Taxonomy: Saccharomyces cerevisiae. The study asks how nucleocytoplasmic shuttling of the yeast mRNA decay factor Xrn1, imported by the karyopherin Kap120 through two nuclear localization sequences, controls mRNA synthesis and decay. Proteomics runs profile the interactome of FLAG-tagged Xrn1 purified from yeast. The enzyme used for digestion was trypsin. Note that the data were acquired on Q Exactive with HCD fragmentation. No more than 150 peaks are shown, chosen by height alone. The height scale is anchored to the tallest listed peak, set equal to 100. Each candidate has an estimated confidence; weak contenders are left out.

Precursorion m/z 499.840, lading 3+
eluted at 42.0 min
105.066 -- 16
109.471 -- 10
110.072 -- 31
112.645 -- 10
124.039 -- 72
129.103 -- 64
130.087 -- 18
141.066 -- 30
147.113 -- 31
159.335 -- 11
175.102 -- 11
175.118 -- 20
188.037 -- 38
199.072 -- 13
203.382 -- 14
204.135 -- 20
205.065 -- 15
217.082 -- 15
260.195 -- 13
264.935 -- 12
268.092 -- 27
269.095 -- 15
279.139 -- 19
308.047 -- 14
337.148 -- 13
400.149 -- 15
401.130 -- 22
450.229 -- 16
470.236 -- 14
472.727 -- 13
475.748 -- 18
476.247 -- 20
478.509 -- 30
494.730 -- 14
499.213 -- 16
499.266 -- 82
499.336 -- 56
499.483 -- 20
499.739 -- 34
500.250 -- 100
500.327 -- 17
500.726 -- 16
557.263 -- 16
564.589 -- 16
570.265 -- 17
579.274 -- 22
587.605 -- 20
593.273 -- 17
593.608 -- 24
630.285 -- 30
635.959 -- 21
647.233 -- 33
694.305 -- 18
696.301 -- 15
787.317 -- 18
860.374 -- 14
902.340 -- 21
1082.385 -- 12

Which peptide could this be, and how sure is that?
GM[Oxidation]DEM[Oxidation]DDDSHEGK
Probability: 0.99

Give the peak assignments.
147.113 is y_1, 204.135 is y_2, 470.236 is y_4, 557.263 is y_5, 279.139 is y_5++, 787.317 is y_7, 902.340 is y_8, 647.233 is y_11++, 205.065 is b_2, 129.103 is y_1-H2O, 130.087 is y_1-NH3, 141.066 is b_2-CH4SO, 478.509 is parent-CH4SO+++, 110.072 is immonium H

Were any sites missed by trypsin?
No site was missed.